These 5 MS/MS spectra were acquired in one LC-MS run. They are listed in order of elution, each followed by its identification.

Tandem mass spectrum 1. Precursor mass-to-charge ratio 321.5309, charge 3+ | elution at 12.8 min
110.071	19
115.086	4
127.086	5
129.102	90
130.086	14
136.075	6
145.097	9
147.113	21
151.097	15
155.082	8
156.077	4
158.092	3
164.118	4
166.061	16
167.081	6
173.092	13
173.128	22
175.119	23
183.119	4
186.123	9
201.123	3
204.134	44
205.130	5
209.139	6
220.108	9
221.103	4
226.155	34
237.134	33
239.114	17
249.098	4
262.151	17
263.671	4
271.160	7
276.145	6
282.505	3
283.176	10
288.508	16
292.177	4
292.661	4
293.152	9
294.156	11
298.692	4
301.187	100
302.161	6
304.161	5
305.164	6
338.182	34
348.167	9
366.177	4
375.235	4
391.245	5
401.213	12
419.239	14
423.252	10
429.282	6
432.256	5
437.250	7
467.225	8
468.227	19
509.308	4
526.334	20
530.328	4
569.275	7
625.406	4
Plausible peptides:
* VHTVPKPGK - 99%
Monoisotopic mass: 961.5709 Da
Explained intensity: 69%
Protein match: Arginyl-tRNA--protein transferase 1 (ATE1, O95260)
Position in protein: 188-196
Interpreted peaks:
110.071	19	immonium H
115.086	4	none
127.086	5	int PG-CO
129.102	90	y1-H2O
130.086	14	y1-NH3
136.075	6	none
145.097	9	none
147.113	21	y1
151.097	15	y3 2+
155.082	8	int PG
156.077	4	none
158.092	3	none
164.118	4	none
166.061	16	none
167.081	6	none
173.092	13	none
173.128	22	int TV-CO
175.119	23	none
183.119	4	none
186.123	9	y2-H2O
201.123	3	int TV
204.134	44	y2
205.130	5	none
209.139	6	a2
220.108	9	none
221.103	4	int HT-H2O
226.155	34	int PK
237.134	33	b2
239.114	17	int HT
249.098	4	none
262.151	17	none
263.671	4	y5 2+
271.160	7	none
276.145	6	none
282.505	3	none
283.176	10	y3-H2O
288.508	16	y8 3+
292.177	4	none
292.661	4	none
293.152	9	none
294.156	11	none
298.692	4	none
301.187	100	y3
302.161	6	none
304.161	5	none
305.164	6	none
338.182	34	b3
348.167	9	none
366.177	4	none
375.235	4	none
391.245	5	none
401.213	12	none
419.239	14	b4-H2O
423.252	10	y8-H2O 2+
429.282	6	y4
432.256	5	y8 2+
437.250	7	b4
467.225	8	none
468.227	19	none
509.308	4	y5-NH3
526.334	20	y5
530.328	4	none
569.275	7	none
625.406	4	y6

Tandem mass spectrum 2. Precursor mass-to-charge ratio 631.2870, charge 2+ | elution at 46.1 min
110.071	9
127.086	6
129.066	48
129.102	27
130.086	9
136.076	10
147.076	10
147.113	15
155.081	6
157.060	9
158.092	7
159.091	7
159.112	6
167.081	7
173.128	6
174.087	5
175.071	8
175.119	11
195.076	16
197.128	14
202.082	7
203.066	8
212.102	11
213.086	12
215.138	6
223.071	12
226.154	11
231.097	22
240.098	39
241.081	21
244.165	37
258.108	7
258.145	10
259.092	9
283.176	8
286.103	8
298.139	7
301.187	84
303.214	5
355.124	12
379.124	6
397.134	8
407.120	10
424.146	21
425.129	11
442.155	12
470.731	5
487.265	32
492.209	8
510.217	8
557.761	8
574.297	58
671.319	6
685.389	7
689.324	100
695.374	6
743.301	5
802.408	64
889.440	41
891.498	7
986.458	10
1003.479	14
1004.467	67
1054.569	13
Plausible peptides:
* EQN[Deamidated]SLDSWGPK - 95%
Monoisotopic mass: 1260.5622 Da
Explained intensity: 64%
Protein match: Integrin alpha-IIb (ITGA2B, P08514)
Position in protein: 800-810
Interpreted peaks:
110.071	9	none
127.086	6	int GP-CO
129.066	48	none
129.102	27	y1-H2O
130.086	9	y1-NH3
136.076	10	none
147.076	10	none
147.113	15	y1
155.081	6	int GP
157.060	9	none
158.092	7	none
159.091	7	immonium W
159.112	6	none
167.081	7	none
173.128	6	none
174.087	5	none
175.071	8	int N[Deamidated]S-CO
175.119	11	none
195.076	16	none
197.128	14	none
202.082	7	none
203.066	8	int N[Deamidated]S
212.102	11	none
213.086	12	none
215.138	6	none
223.071	12	none
226.154	11	y2-H2O
231.097	22	none
240.098	39	b2-H2O
241.081	21	b2-NH3
244.165	37	y2
258.108	7	b2
258.145	10	none
259.092	9	none
283.176	8	y3-H2O
286.103	8	none
298.139	7	none
301.187	84	y3
303.214	5	none
355.124	12	b3-H2O
379.124	6	none
397.134	8	none
407.120	10	none
424.146	21	none
425.129	11	none
442.155	12	b4-H2O
470.731	5	none
487.265	32	y4
492.209	8	none
510.217	8	none
557.761	8	y10-H2O 2+
574.297	58	y5
671.319	6	y6-H2O
685.389	7	none
689.324	100	y6
695.374	6	none
743.301	5	none
802.408	64	y7
889.440	41	y8
891.498	7	none
986.458	10	y9-H2O
1003.479	14	none
1004.467	67	y9
1054.569	13	none

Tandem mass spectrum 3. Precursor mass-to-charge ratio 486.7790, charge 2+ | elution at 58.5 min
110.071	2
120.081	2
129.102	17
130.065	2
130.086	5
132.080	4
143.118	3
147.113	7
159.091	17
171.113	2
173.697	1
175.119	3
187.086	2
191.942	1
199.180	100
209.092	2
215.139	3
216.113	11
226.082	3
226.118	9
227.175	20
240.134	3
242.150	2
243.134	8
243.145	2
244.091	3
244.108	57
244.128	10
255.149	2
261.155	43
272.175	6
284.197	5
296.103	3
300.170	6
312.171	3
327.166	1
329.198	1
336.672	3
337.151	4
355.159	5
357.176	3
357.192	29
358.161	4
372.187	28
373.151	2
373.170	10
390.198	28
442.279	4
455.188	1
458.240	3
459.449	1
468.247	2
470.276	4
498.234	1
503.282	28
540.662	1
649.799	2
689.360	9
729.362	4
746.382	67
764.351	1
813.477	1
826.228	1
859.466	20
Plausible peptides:
* LLGWIQ[Deamidated]NK - 98%
Monoisotopic mass: 971.5440 Da
Explained intensity: 88%
Interpreted peaks:
110.071	2	none
120.081	2	none
129.102	17	y1-H2O
130.065	2	none
130.086	5	y1-NH3
132.080	4	none
143.118	3	int LG-CO
147.113	7	y1
159.091	17	immonium W
171.113	2	int LG
173.697	1	none
175.119	3	none
187.086	2	none
191.942	1	none
199.180	100	a2
209.092	2	none
215.139	3	int IQ[Deamidated]-CO
216.113	11	int GW-CO
226.082	3	none
226.118	9	none
227.175	20	b2
240.134	3	none
242.150	2	none
243.134	8	int IQ[Deamidated]
243.145	2	y2-H2O
244.091	3	int Q[Deamidated]N
244.108	57	int GW
244.128	10	y2-NH3
255.149	2	none
261.155	43	y2
272.175	6	int WI-CO
284.197	5	b3
296.103	3	none
300.170	6	int WI
312.171	3	none
327.166	1	none
329.198	1	none
336.672	3	y5-NH3 2+
337.151	4	none
355.159	5	none
357.176	3	int IQ[Deamidated]N
357.192	29	int LGW
358.161	4	none
372.187	28	y3-H2O
373.151	2	none
373.170	10	y3-NH3
390.198	28	y3
442.279	4	a4
455.188	1	none
458.240	3	none
459.449	1	none
468.247	2	none
470.276	4	b4
498.234	1	none
503.282	28	y4
540.662	1	none
649.799	2	none
689.360	9	y5
729.362	4	y6-NH3
746.382	67	y6
764.351	1	none
813.477	1	none
826.228	1	none
859.466	20	y7

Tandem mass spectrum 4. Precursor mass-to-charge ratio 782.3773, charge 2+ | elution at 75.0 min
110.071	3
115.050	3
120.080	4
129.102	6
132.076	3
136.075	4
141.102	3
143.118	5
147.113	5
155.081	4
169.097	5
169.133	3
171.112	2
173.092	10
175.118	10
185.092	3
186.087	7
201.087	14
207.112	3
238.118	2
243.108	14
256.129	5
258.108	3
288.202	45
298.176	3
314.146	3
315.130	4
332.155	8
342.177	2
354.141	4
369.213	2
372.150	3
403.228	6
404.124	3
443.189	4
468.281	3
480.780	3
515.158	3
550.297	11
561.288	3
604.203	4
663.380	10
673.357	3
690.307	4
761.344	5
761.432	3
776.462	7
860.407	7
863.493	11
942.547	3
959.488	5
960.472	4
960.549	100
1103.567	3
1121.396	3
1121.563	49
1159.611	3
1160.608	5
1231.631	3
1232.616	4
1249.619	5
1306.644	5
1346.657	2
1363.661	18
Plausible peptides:
* AEGGQ[Deamidated]C[Carbamidomethyl]PSLLFDLR - 99%
Monoisotopic mass: 1562.7399 Da
Explained intensity: 58%
Protein match: Integrin alpha-IIb (ITGA2B, P08514)
Position in protein: 91-104
Interpreted peaks:
110.071	3	none
115.050	3	int GG
120.080	4	immonium F
129.102	6	none
132.076	3	none
136.075	4	none
141.102	3	none
143.118	5	none
147.113	5	none
155.081	4	none
169.097	5	none
169.133	3	none
171.112	2	none
173.092	10	a2
175.118	10	y1
185.092	3	int PS
186.087	7	none
201.087	14	b2
207.112	3	none
238.118	2	none
243.108	14	none
256.129	5	none
258.108	3	b3
288.202	45	y2
298.176	3	int PSL
314.146	3	none
315.130	4	b4
332.155	8	none
342.177	2	none
354.141	4	none
369.213	2	none
372.150	3	none
403.228	6	y3
404.124	3	int GGQ[Deamidated]C[Carbamidomethyl]
443.189	4	none
468.281	3	none
480.780	3	y8 2+
515.158	3	none
550.297	11	y4
561.288	3	none
604.203	4	b6
663.380	10	y5
673.357	3	int PSLLFD
690.307	4	none
761.344	5	none
761.432	3	none
776.462	7	y6
860.407	7	none
863.493	11	y7
942.547	3	y8-H2O
959.488	5	none
960.472	4	none
960.549	100	y8
1103.567	3	none
1121.396	3	none
1121.563	49	none
1159.611	3	none
1160.608	5	none
1231.631	3	none
1232.616	4	none
1249.619	5	y10
1306.644	5	y11
1346.657	2	none
1363.661	18	y12

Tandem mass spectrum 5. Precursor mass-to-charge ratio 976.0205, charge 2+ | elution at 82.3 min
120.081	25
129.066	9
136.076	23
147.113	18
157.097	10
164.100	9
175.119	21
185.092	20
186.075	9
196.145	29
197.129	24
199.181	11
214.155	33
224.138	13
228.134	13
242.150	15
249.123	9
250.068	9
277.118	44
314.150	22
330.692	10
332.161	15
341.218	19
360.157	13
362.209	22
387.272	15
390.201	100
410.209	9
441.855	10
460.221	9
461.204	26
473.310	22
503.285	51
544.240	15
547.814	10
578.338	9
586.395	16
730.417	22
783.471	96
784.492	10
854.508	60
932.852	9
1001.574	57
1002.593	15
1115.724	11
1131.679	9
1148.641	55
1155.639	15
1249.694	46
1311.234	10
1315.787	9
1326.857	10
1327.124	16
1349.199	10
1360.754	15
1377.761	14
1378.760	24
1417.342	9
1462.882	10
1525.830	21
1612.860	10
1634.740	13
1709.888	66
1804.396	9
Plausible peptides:
* QLPSFQ[Deamidated]TFFAPALDVIR - 95%
Monoisotopic mass: 1950.0251 Da
Explained intensity: 47%
Protein match: Endothelial cell-selective adhesion molecule (ESAM, Q96AP7)
Position in protein: 190-206
Interpreted peaks:
120.081	25	immonium F
129.066	9	none
136.076	23	none
147.113	18	none
157.097	10	int PS-CO
164.100	9	none
175.119	21	y1
185.092	20	int PS
186.075	9	none
196.145	29	none
197.129	24	none
199.181	11	none
214.155	33	a2
224.138	13	b2-H2O
228.134	13	none
242.150	15	b2
249.123	9	int TF
250.068	9	none
277.118	44	int FQ[Deamidated]
314.150	22	int PSF-H2O
330.692	10	none
332.161	15	int PSF
341.218	19	none
360.157	13	none
362.209	22	none
387.272	15	y3
390.201	100	none
410.209	9	none
441.855	10	none
460.221	9	none
461.204	26	int PSFQ[Deamidated]
473.310	22	none
503.285	51	none
544.240	15	none
547.814	10	none
578.338	9	none
586.395	16	none
730.417	22	none
783.471	96	y7
784.492	10	none
854.508	60	y8
932.852	9	none
1001.574	57	y9
1002.593	15	none
1115.724	11	none
1131.679	9	none
1148.641	55	y10
1155.639	15	none
1249.694	46	y11
1311.234	10	none
1315.787	9	none
1326.857	10	none
1327.124	16	none
1349.199	10	none
1360.754	15	none
1377.761	14	none
1378.760	24	none
1417.342	9	none
1462.882	10	none
1525.830	21	none
1612.860	10	none
1634.740	13	none
1709.888	66	y15
1804.396	9	none

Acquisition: Sample species: Homo sapiens. Conditions of this sample: clinical group: histologically normal; time: adult; material: platelets; extract: SDS-PAGE gel protein fractionation; method: gel fractionation, LTQ Orbitrap Elite; fraction: 10. Proteins were digested with trypsin. Peptides were fragmented with HCD.